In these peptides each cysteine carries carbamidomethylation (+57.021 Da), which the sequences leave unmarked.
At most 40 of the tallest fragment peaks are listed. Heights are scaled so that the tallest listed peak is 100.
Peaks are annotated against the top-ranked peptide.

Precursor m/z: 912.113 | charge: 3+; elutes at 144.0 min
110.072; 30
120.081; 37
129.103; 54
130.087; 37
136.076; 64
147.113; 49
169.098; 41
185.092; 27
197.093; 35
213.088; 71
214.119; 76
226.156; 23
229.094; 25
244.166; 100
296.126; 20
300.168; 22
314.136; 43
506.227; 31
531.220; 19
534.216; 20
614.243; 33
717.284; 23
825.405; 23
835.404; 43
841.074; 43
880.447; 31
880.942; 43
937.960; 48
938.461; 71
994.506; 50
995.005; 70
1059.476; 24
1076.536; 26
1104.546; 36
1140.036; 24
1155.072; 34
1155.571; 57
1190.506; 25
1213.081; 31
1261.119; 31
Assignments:
y1 +K: 147.113
y2 +P: 244.166
y14 2+: 880.447
y15 2+ +N[+0.9840]: 937.960
y16 2+ +I: 994.506
y18 2+ +GY: 1104.546
y19 2+ +T: 1155.072
y21 2+ +PD: 1261.119
y21 3+: 841.074
b2 +VN: 214.119
y1-H2O: 129.103
y1-NH3: 130.087
y2-H2O: 226.156
b2-NH3: 197.093
int. PD-CO: 185.092
int. PD: 213.088
int. PDT-H2O: 296.126
int. PDT: 314.136
H immonium: 110.072
F immonium: 120.081
Y immonium: 136.076
y14 2+ M+1: 880.942
y15 2+ M+1: 938.461
y16 2+ M+1: 995.005
y19 2+ M+1: 1155.571
Candidate: VNPDTGYIN[+0.9840]YDQLEENARLFHPK 60%; or VNPDTGYINYDQLEEN[+0.9840]ARLFHPK 15%; or VNPDTGYINYDQ[+0.9840]LEENARLFHPK 10%
The peaks do not settle the modification site.
From protein: Serine hydroxymethyltransferase, cytosolic (SHMT1, P34896)
Location: 174-196
Species: Homo sapiens

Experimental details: Sample species: Homo sapiens. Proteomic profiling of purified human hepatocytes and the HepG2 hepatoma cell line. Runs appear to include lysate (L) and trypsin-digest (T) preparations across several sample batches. Experimental condition: method: Q Exactive, LC-MS/MS. The digestion used trypsin. Ions fragmented via HCD.